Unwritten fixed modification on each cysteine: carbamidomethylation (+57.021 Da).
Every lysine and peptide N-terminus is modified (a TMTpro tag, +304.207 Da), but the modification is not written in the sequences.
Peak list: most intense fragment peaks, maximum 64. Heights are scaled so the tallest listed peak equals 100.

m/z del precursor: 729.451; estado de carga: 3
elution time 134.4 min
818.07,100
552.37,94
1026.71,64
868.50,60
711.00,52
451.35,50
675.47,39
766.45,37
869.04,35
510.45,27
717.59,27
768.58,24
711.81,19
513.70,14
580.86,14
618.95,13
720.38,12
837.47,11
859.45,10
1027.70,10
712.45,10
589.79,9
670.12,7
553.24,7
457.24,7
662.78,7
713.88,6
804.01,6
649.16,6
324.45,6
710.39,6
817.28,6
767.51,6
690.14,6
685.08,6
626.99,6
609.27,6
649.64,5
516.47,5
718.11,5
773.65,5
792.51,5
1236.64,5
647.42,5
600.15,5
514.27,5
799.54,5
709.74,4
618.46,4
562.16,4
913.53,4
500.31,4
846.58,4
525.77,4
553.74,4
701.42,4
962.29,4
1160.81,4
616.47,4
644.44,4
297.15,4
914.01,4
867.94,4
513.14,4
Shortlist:
#1 GGLGPLNIPLLADVTK (0.99)
Bond coverage: 8 of 15
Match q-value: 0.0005
Measured neutral mass: 2185.331 Da
Order not fixed by the main ion series: G1-N7, P9-L10
Ion assignments: {"451.35": "y1", "513.70": "b8^2+", "552.37": "y2", "553.24": "y2 iso1", "580.86": "y8^2+", "618.95": "b10^2+", "675.47": "b11^2+", "711.00": "b12^2+", "766.45": "y4", "767.51": "y4 iso1", "768.58": "b13^2+", "818.07": "b14^2+", "837.47": "y5", "859.45": "b15-H2O^2+", "868.50": "b15^2+", "913.53": "b7", "1026.71": "b8", "1027.70": "b8 iso1", "1160.81": "y8"}

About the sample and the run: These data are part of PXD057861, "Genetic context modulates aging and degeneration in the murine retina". Source organism: Mus musculus. Half retinas extracted in methanol:acetonitrile:water, protein pellets resolubilized, reduced, alkylated, trypsin digested, C18 cleaned, TMTpro 16-plex labelled with pooled carrier; nanoLC 180 min on Orbitrap Eclipse with FAIMS, SPS MS3 real-time search, positive mode. The sample: material: retina; mixed conditions: nine mouse strains at 4, 12 and 18 months, both sexes, plus pooled carrier channel. The proteins had been digested by trypsin. Acquired on Orbitrap Eclipse with CID. Fragment masses are of low resolution, good to about 0.5 m/z.